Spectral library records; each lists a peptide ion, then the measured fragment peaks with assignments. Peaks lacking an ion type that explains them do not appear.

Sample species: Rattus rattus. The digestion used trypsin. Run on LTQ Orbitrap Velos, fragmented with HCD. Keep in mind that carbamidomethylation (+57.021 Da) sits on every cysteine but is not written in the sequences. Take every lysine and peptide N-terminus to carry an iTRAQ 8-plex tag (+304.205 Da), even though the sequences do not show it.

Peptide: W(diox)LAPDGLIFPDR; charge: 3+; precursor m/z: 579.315
112.0865	35 Imm-R-NH3
158.0927	102 y1-NH3
175.1190	666 y1
185.0921	70 y3-H2O++
213.0868	291 int. PD
270.1083	304 int. PDG
273.1207	82 y2-NH3
286.1389	40 int. DGL
370.1718	243 y3-NH3
383.1910	101 int. PDGL
387.1995	229 y3
495.2848	155 a1
517.2393	50 y4-NH3
523.2787	999 b1
534.2673	261 y4
608.3693	225 a2
636.3634	362 b2
647.3516	206 y5
679.4100	44 a3
707.3989	340 b3
817.4625	148 y7
919.4905	64 b5
932.4888	67 y8
976.5018	91 b6
1029.5490	93 y9
1089.5942	161 b7
Confidence: 90%